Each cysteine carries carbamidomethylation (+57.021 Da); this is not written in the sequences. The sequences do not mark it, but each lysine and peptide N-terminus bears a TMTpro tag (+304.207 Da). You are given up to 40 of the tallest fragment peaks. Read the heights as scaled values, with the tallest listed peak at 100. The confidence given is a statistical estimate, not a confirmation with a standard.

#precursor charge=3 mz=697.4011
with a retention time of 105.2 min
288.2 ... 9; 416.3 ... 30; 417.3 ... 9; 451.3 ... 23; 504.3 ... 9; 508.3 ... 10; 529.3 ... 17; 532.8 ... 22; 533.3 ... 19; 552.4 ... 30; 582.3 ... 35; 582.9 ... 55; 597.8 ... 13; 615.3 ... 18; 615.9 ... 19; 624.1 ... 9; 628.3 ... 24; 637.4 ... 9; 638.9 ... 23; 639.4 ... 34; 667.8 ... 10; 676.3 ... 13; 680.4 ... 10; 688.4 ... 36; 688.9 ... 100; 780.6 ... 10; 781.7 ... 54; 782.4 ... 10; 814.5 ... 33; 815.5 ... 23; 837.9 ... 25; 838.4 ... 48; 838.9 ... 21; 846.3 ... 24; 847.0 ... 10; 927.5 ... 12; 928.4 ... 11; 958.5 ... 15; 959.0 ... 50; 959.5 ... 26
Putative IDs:
1. AAFVAGDAGVLGDLLQIR (fairly confident, 90%)
Modifications: only the fixed ones | Chemical formula: C88[13C]7H157N23[15N]2O27 | Error: -2.0 ppm | Bonds covered: 8 of 17 | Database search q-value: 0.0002 | Protein: N-succinyl-L,L-diaminopimelate aminotransferase alternative (KY5_5242, A0A291QEM9)
Assignments:
y2: 288.2
y3: 416.3
y3 isotope: 417.3
y4: 529.3
b9++: 532.8
b10++: 582.3
b11++: 639.4
b12++: 667.8
b14++: 781.7
y7: 814.5
b15++: 838.4
y8: 927.5
b17++: 959.0

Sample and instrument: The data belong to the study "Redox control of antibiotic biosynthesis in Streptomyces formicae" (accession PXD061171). Species of origin: Streptomyces formicae. Sample details: material: whole-cell biomass; medium: SFM agar; time: 5 days growth. Proteins were subjected to digestion with trypsin. Fragmentation was carried out by CID, with Orbitrap Eclipse as the instrument. Fragment m/z values are accurate only to about 0.5.